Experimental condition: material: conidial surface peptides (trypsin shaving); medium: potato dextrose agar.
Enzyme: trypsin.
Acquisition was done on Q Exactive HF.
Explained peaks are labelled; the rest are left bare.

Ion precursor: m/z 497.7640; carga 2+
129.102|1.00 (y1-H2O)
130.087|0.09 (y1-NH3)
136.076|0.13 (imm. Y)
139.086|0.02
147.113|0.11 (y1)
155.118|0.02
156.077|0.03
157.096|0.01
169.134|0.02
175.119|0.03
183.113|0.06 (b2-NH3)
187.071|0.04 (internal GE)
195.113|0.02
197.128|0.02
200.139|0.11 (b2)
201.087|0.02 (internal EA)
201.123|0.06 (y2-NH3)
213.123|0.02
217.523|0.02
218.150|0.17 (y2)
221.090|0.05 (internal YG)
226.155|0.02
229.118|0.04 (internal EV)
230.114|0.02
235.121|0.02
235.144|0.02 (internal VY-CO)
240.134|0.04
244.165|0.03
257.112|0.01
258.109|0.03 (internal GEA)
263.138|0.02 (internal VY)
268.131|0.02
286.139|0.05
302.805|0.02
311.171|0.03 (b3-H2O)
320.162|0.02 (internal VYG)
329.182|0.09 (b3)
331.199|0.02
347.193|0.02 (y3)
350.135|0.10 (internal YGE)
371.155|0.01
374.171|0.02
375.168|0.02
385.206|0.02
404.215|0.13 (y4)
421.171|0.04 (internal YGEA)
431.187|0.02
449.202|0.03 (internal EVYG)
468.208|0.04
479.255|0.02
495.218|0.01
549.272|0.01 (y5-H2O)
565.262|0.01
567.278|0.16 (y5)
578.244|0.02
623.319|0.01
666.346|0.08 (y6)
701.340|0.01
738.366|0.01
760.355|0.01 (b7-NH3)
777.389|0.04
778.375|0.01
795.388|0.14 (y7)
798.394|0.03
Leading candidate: AKEVYGEAK (firm, 99%)
Modifications: none; Monoisotopic mass: 993.5131 Da; Precursor error: +0.3 ppm; Share of listed intensity explained: 79%; Backbone bonds with an ion: 7 of 8; Stretches of unproven order: A1-K2